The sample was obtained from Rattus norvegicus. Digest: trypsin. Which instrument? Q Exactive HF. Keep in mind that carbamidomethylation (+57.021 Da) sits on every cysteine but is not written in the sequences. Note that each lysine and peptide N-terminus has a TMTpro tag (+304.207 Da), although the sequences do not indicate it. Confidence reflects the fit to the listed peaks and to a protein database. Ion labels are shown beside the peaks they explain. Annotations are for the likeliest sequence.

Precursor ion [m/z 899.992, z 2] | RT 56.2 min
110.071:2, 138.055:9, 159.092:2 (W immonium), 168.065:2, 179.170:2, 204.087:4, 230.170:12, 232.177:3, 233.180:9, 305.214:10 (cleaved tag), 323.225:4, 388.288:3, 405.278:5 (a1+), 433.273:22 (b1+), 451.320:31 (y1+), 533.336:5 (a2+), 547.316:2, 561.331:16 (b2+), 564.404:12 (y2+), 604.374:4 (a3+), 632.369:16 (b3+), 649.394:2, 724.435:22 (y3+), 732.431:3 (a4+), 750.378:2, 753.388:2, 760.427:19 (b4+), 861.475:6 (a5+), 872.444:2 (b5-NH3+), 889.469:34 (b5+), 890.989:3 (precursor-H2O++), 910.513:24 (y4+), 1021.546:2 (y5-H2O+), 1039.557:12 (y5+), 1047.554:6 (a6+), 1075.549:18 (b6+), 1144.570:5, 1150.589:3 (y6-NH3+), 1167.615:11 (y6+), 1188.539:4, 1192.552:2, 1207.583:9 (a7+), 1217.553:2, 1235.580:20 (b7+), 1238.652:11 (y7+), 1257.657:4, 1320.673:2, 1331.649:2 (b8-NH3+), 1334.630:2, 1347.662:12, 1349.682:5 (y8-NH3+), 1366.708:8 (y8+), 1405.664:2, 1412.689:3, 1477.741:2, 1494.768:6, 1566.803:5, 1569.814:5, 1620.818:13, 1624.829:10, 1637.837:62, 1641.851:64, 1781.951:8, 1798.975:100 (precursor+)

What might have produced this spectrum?
QQAQEWCIK
Estimated confidence: confident, 99%
Competing matches: -

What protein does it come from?
Alpha- and gamma-adaptin-binding protein p34 (Aagab, Q9R0Z7), residues 125 to 133.

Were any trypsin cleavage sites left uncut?
Count: 0.

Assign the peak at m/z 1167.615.
Peak at m/z 1167.615, assigned y6+: the last 6 residues (QEWCIK), charge 1+.

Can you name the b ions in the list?
b1, b2, b3, b4, b5, b6 and b7.